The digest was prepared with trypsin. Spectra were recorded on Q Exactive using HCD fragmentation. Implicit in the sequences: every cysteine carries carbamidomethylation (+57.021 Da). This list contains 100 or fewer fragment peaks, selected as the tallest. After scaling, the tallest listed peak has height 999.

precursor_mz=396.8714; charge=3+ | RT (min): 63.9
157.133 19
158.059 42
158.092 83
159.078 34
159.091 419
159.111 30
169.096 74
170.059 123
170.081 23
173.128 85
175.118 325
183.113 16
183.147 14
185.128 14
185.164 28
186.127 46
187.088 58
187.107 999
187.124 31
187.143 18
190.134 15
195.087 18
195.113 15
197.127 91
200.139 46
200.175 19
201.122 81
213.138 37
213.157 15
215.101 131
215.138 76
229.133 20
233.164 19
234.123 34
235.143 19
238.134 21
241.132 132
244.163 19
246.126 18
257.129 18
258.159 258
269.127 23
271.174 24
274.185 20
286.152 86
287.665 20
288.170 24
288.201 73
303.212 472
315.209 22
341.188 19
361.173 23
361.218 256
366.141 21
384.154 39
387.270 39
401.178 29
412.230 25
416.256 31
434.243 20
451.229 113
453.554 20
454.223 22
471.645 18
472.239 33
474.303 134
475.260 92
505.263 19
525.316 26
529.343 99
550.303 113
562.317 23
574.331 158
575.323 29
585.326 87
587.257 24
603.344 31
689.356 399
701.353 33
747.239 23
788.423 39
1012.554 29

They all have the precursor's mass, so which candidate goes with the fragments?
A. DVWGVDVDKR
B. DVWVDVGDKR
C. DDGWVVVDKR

B
Matched b and y ions: 5 for A, 10 for B and 2 for C.

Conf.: 99%
Annotated peaks:
  175.118 y1
  303.212 y2
  475.260 y4
  238.134 y4 2+
  574.331 y5
  287.665 y5 2+
  689.356 y6
  788.423 y7
  215.101 b2
  401.178 b3
  158.092 y1-NH3
  187.107 a2
  258.159 internal VW-CO
  286.152 internal VW
  159.091 imm(W)